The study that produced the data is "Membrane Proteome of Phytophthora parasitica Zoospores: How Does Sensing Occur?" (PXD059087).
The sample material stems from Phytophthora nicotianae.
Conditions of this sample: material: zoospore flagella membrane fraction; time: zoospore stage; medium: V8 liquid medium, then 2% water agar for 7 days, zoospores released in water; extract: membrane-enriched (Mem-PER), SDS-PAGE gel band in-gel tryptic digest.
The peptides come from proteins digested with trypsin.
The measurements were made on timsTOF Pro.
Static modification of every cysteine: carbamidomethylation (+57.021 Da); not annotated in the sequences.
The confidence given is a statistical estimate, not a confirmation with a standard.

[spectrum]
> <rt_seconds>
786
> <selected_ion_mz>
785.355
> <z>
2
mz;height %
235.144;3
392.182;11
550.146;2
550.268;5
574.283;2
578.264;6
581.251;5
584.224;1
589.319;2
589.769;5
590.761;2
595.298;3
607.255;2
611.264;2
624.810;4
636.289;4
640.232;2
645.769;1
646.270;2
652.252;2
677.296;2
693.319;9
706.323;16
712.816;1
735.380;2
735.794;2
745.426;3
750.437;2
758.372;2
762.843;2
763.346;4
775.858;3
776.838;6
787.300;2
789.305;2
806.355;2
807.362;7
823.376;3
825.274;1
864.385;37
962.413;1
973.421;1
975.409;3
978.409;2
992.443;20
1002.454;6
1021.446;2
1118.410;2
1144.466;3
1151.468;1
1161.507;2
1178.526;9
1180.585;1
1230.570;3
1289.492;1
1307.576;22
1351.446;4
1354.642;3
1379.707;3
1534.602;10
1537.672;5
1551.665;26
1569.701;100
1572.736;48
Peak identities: 235.144 = a2; 392.182 = b3; 550.268 = a4; 578.264 = b4; 581.251 = y11-NH3++; 589.769 = y11++; 607.255 = internal YEWQ; 645.769 = y12-NH3++; 693.319 = y7; 706.323 = b5; 763.346 = b6; 776.838 = p-NH3++; 807.362 = y8; 864.385 = y9; 975.409 = y10-NH3; 992.443 = y10; 1021.446 = b9; 1161.507 = b11-H2O; 1178.526 = y11; 1307.576 = y12; 1569.701 = p
Likeliest peptide: VYEWQGNGSSASER
Confidence in the match: firm
Modified residues: none
Backbone bonds with an ion: 7 of 13
Precursor neutral mass: 1568.695 Da
Residues the ladder does not order: V1-Y2, G8-S9, S10-R14